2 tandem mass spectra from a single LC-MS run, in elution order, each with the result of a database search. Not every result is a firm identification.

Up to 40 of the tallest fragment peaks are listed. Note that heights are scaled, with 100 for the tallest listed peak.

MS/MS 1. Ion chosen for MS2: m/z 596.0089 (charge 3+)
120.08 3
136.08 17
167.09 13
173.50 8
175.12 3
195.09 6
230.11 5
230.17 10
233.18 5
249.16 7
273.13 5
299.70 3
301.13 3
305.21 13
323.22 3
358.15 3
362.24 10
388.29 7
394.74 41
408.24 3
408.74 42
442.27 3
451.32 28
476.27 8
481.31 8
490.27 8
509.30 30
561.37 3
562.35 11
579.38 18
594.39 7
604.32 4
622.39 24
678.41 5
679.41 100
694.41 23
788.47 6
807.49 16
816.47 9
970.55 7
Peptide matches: no peptide assigned

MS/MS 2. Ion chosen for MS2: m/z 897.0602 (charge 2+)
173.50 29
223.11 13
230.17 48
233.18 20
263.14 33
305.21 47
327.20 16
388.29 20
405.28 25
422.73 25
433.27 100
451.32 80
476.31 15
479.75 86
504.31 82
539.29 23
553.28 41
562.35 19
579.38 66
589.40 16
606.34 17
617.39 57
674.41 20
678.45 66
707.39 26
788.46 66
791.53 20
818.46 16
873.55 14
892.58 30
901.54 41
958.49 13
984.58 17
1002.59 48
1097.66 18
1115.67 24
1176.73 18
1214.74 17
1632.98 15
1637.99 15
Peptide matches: {"[+304.2071]-AQLGVVVSGVGAK[+304.2071]": "80%", "another sequence or form": "20%"}
Fragment ions:
305.21  tag ion
451.32  y1
476.31  a2
504.31  b2
562.35  y3-NH3
579.38  y3
589.40  a3
617.39  b3
674.41  b4
678.45  y4
1097.66  b9-H2O
1115.67  b9
1176.73  y10
1214.74  b10

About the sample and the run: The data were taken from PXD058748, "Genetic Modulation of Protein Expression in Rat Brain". The material is from Rattus norvegicus. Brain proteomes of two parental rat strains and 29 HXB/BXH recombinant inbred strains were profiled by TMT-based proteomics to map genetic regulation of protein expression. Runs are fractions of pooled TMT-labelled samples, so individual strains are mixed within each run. Sample conditions: material: whole brain. Digestion of the proteins employed trypsin. Fragmentation: HCD; instrument: Orbitrap Fusion.